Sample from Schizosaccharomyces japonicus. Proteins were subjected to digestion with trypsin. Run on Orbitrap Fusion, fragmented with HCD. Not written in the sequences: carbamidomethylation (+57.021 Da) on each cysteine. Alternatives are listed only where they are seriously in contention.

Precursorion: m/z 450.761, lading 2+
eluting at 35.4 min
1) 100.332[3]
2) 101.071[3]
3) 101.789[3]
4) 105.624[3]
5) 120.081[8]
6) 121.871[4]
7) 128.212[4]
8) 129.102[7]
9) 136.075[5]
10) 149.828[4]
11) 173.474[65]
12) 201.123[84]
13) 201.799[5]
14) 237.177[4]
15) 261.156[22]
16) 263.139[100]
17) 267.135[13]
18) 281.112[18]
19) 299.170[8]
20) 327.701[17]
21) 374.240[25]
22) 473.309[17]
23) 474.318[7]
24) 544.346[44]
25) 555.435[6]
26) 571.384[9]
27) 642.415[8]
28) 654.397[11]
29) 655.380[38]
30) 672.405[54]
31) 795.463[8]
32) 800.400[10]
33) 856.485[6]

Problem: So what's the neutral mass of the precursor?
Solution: Subtract 1.00728 from the m/z and multiply the result by 2: 899.507 Da.

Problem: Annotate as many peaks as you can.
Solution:
a2: 201.123
y7: 672.405
y6: 544.346
y7-NH3: 655.380
y4: 374.240
y3: 261.156
y5: 473.309
int QAV: 299.170
y1-H2O: 129.102
imm(Q): 101.071

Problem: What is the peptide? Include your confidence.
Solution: DIQAVLGGK, 99%